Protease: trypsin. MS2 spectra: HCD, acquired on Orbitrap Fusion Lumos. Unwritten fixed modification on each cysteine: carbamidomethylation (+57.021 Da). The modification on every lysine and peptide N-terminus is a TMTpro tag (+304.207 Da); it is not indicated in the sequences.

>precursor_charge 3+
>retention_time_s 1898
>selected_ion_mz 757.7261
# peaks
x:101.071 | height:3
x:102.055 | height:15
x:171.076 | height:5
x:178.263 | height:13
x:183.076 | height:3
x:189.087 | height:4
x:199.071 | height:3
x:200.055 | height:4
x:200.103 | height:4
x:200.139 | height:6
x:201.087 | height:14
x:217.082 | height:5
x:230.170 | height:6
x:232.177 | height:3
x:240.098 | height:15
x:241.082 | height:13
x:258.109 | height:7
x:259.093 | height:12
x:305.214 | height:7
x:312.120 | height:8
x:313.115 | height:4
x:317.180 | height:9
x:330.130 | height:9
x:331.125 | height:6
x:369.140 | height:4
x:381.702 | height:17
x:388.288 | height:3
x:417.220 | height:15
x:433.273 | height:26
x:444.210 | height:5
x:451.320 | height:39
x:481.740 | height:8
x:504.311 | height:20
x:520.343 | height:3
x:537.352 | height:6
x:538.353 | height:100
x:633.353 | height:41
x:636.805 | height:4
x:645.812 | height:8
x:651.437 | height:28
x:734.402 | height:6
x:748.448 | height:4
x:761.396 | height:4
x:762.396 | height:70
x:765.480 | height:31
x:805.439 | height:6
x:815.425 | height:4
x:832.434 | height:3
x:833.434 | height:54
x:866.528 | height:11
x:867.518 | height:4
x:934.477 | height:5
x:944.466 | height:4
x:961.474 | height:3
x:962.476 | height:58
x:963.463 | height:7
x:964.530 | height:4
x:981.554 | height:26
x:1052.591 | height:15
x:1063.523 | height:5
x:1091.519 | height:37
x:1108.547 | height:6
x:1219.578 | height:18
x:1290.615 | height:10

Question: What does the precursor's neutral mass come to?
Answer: 2270.156 Da [(m/z − 1.00728) × 3].

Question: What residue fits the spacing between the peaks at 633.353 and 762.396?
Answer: They sit 129.043 apart, and that matches glutamate (E) (residue mass 129.043).

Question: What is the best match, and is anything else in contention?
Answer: QAEEAEEQAN[Deamidated]TNLSK [95%]

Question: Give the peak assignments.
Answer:
- immonium Q, 101.071
- immonium E, 102.055
- AE-18 internal, 183.076
- N[Deamidated]T-28 internal, 189.087
- N[Deamidated]T-18 internal, 199.071
- QA internal, 200.103
- AE internal, 201.087
- N[Deamidated]T internal, 217.082
- EQ-18 internal, 240.098
- EE-18 internal, 241.082
- EQ internal, 258.109
- EE internal, 259.093
- cleaved tag, 305.214
- AEE-18 internal, 312.120
- N[Deamidated]TN-18 internal, 313.115
- AEE internal, 330.130
- N[Deamidated]TN internal, 331.125
- b1, 433.273
- N[Deamidated]TNL internal, 444.210
- y1, 451.320
- b2, 504.311
- y2-18, 520.343
- y2, 538.353
- b3, 633.353
- y3, 651.437
- a4, 734.402
- y4-17, 748.448
- b4, 762.396
- y4, 765.480
- a5, 805.439
- b5-18, 815.425
- b5, 833.434
- y5, 866.528
- a6, 934.477
- b6-18, 944.466
- b6, 962.476
- y6-17, 964.530
- y6, 981.554
- y7, 1052.591
- a7, 1063.523
- b7, 1091.519
- b8, 1219.578
- b9, 1290.615

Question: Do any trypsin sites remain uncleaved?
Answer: Zero missed sites.

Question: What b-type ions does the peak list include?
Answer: b1, b2, b3, b4, b5, b6, b7, b8 and b9.